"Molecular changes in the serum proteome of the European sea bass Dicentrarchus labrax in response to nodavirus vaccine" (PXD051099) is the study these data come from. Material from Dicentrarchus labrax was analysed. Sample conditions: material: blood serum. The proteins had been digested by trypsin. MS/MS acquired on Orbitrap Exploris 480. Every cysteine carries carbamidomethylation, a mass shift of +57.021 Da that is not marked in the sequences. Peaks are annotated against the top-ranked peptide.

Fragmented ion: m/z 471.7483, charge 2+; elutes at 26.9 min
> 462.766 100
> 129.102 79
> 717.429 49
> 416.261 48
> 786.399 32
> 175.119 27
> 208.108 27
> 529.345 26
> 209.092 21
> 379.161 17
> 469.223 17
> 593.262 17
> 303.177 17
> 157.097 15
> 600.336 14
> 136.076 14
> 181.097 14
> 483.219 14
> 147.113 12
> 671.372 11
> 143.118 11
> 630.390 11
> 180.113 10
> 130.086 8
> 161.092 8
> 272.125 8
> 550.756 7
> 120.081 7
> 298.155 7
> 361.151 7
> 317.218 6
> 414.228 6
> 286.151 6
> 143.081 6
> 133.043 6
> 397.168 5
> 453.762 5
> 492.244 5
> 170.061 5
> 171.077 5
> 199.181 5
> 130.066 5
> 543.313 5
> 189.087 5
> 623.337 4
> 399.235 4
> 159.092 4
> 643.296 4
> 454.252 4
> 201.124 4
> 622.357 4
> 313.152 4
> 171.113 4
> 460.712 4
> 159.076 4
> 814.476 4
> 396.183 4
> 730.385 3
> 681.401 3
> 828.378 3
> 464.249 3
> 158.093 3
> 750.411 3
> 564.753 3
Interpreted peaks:
147.11 y1+
317.22 y3+
543.31 y5+
600.34 y6+
671.37 y7+
786.40 y8+
157.10 b2+
272.13 b3+
130.09 y1-NH3+
129.10 a2+
Ranked matches: {"GVDAGPEGLK": "confident"}
PTMs: none
Molecular formula: C40H67N11O15
Calculated mass: 941.4818 Da
Intensity explained: 24%
Backbone bonds with an ion: 6 of 9
Precursor neutral mass: 941.482 Da
Likely co-fragmented peptide: QPSTILQR [z=2] - y1+ 175.12, y2+ 303.18, b3+ 313.15, y3+ 416.26, y4+ 529.35, y5+ 630.39, y6+ 717.43, y7+ 814.48